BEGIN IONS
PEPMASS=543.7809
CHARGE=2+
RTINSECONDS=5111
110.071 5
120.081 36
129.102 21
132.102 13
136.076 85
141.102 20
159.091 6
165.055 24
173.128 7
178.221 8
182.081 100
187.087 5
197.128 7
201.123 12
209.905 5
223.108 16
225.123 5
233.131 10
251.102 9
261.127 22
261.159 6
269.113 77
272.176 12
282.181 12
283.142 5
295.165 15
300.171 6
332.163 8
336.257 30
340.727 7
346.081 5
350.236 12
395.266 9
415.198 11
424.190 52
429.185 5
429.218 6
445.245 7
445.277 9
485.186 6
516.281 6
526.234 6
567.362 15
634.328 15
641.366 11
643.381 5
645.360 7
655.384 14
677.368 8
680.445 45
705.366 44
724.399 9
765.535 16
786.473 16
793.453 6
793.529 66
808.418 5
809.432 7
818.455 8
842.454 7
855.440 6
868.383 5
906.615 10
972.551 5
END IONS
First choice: M[Oxidation]LYPLALSY
Confidence in the match: 0.99
Calculated mass: 1085.5467 Da; Precursor mass error: +0.5 ppm; Matched intensity: 48%; Bonds covered: 6 of 8; Observed mass: 1085.547 Da
Fragment matches: imm Y 136.076, LS-CO internal 173.128, y1 182.081, b2-CH4SO 197.128, LS internal 201.123, a2 233.131, y2-H2O 251.102, b2 261.127, y2 269.113, PLA internal 282.181, PLAL internal 395.266, b3 424.190, YPLA internal 445.245, b5 634.328, b6-CH4SO 641.366, y6-H2O 645.360, a6 677.368, b6 705.366, y7-H2O 808.418, b7 818.455

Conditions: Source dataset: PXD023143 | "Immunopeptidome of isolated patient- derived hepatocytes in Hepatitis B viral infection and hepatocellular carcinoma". The sample originates from Homo sapiens. Recorded for this sample: extract: HLA-I bound peptides (immunoprecipitation). The peptides went into the measurement without being digested by a protease. Measured on Orbitrap Fusion Lumos (HCD).